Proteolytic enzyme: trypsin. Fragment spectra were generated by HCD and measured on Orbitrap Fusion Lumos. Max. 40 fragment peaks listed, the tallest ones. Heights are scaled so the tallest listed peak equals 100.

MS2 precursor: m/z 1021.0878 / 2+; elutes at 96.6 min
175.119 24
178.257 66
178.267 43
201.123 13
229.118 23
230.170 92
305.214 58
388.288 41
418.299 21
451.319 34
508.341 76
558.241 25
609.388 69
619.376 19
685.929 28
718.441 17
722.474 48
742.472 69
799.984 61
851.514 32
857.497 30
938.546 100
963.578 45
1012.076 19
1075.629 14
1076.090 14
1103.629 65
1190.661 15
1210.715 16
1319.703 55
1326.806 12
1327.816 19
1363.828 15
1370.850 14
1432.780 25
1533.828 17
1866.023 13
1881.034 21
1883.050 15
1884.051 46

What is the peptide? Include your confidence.
DLVDDLK(tmtpro)SELTGK(tmtpro)
Conf.: 99%

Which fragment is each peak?
201.123 = a2, 229.118 = b2, 305.214 = whole tag, 451.319 = y1, 508.341 = y2, 558.241 = b5, 609.388 = y3, 685.929 = y7++, 722.474 = y4, 742.472 = y8++, 799.984 = y9++, 851.514 = y5, 857.497 = y10++, 938.546 = y6, 963.578 = y12++, 1012.076 = p-H2O++, 1075.629 = a7, 1103.629 = b7, 1190.661 = b8, 1319.703 = b9, 1370.850 = y7, 1432.780 = b10, 1533.828 = b11

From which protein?
Annexin A5 (Anxa5, P48036), residues 62 to 74.

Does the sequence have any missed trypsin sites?
Total missed: 1 (after K7).

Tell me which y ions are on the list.
y1, y2, y3, y4, y5, y6, y7, y8, y9, y10 and y12.

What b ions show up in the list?
b2, b5, b7, b8, b9, b10 and b11.